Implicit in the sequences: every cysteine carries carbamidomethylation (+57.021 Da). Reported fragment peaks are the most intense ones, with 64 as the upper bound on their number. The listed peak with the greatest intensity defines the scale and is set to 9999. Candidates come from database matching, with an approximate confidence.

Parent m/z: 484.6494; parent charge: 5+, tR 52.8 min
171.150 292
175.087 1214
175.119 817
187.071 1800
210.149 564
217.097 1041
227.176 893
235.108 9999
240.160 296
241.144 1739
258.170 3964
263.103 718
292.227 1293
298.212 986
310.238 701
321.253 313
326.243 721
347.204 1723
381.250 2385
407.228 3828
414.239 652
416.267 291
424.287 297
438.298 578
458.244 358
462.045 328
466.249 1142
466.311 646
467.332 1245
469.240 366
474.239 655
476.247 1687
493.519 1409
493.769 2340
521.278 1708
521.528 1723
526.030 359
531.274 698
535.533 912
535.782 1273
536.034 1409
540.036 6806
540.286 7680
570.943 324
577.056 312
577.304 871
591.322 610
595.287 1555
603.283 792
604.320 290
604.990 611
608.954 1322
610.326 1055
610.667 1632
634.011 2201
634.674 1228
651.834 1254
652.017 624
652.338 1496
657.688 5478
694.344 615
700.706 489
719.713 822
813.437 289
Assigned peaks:
ion	m/z
y1 +R	175.119
y3 +TA	347.204
y4 +E	476.247
y6 +AF	694.344
y10++	595.287
y11++ +L	651.834
y15+++	610.326
y16+++ +A	634.011
y17+++ +A	657.688
y18+++ +E	700.706
y19+++ +G	719.713
b2 +DF	263.103
y4-H2O	458.244
a2	235.108
y11++ isotope	652.338
Possible identities: {"DFGEAAKREILSDRHAFETAR": "almost certain, 99%"}
Matched intensity: 32%
Bonds covered: 11 of 20
Protein match: Serine/threonine-protein phosphatase 1 regulatory subunit 10 (PPP1R10, Q96QC0)
Location: 428-448
Taxon: Homo sapiens
Measured neutral mass: 2418.211 Da
Residues whose order the peaks leave open: D1-F2, K7-I10, S12-H15, A16-F17, T19-A20

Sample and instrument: The sample comes from Homo sapiens. Conditions of this sample: strain: U2OS; extract: His10-SUMO-2 conjugate purification (denaturing). Proteolysis: trypsin. The data were collected using HCD fragmentation.